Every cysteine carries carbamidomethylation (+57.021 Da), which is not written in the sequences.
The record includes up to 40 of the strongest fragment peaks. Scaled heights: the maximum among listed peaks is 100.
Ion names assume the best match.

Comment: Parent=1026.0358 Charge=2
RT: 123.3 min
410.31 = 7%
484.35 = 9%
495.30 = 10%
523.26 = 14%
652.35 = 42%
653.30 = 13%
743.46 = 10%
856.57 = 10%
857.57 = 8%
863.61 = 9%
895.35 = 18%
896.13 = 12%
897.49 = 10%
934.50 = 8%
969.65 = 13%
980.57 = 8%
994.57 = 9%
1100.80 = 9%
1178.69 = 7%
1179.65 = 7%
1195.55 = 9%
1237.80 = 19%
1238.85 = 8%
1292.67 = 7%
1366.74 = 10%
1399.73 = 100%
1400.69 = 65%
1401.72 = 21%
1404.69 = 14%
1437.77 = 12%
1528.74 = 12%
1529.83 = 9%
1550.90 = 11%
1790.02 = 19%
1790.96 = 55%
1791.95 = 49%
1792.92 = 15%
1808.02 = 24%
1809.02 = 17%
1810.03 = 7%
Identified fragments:
| m/z | ion |
|---|---|
| 743.46 | y7 |
| 856.57 | y8 +I |
| 969.65 | y9 +L |
| 1100.80 | y10 +M |
| 1237.80 | y11 +H |
| 1366.74 | y12 +E |
| 1437.77 | y13 +A |
| 1550.90 | y14 +L |
| 897.49 | y16++ +GW |
| 1195.55 | b10 |
| 1808.02 | b16 |
| 484.35 | b4-NH3 |
| 934.50 | b8-NH3 |
| 1178.69 | b10-NH3 |
| 1404.69 | b12-NH3 |
| 1790.02 | b16-H2O |
| 1790.96 | b16-NH3 |
| 1238.85 | y11 isotope |
| 1791.95 | b16-NH3 isotope |
| 1809.02 | b16 isotope |
Putative IDs: {"QEGWLAEHMLILGITDPK": "99%"}
Modifications: none | Molecular formula: C93H147N23O27S | Mass error: +0.6 ppm | Backbone bonds with an ion: 10 of 17 | Protein's organism: Drosophila melanogaster

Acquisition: The specimen is from Drosophila melanogaster. Experimental condition: material: whole larvae; genotype: act-Gal4, Gal80ts > UAS-Ihog-RFP; treatment: RFP-Trap pull-down of Ihog-RFP; time: 18 h transgene expression; extract: RFP-Trap immunoprecipitate. Digestion was done with trypsin. The mass spectrometer used was LTQ Orbitrap Velos, with CID as the fragmentation method. Fragments were measured at unit resolution, so match them within 0.5 m/z.